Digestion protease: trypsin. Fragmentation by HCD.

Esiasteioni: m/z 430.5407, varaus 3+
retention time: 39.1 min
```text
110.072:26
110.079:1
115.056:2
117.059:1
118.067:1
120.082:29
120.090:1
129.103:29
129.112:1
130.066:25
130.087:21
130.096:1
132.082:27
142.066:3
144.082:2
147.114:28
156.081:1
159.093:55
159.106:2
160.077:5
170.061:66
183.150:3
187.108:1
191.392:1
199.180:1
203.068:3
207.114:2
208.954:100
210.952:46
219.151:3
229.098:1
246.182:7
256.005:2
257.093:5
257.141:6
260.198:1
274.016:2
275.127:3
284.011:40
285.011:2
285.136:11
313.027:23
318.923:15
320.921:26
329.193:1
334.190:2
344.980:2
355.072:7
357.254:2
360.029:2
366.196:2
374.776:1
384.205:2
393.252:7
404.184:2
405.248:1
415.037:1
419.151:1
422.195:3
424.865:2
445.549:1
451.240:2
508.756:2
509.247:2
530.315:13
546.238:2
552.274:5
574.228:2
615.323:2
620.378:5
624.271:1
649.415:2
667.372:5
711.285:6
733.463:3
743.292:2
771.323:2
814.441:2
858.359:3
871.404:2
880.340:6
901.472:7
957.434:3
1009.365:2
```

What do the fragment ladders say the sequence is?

At charge 3+, a precursor m/z of 430.5407 gives a neutral mass of 1288.600 Da.

We read the y series from the C-terminus, starting from water plus a proton (19.018):
y1 147.114: +128.096 = K
y2 246.182: +99.068 = V
y3 393.252: +147.070 = F
y4 530.315: +137.063 = H
y5 667.372: +137.057 = H
y6 814.441: +147.069 = F
y7 901.472: +87.031 = S
Between the last y ion and the whole peptide (MH+): 388.14 = a stretch of undetermined residues

Result: <388.14>SFHHFVK, incomplete where a mass is shown.

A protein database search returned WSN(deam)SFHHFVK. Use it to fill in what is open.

388.14: WSN(deam), 388.138 by calculation
The whole peptide comes to 1288.599 Da, against 1288.600 measured.

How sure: 99%
Ions assigned: immonium H 110.072, immonium F 120.082, y1-H2O 129.103, y1-NH3 130.087, y1 147.114, immonium W 159.093, y2 246.182, y5++ 334.190, internal HFV 384.205, y3 393.252, internal FHH 422.195, p-NH3+++ 424.865, y7++ 451.240, y8++ 508.756, y4 530.315, y9++ 552.274, y5 667.372, y6 814.441, b7-NH3 880.340, y7 901.472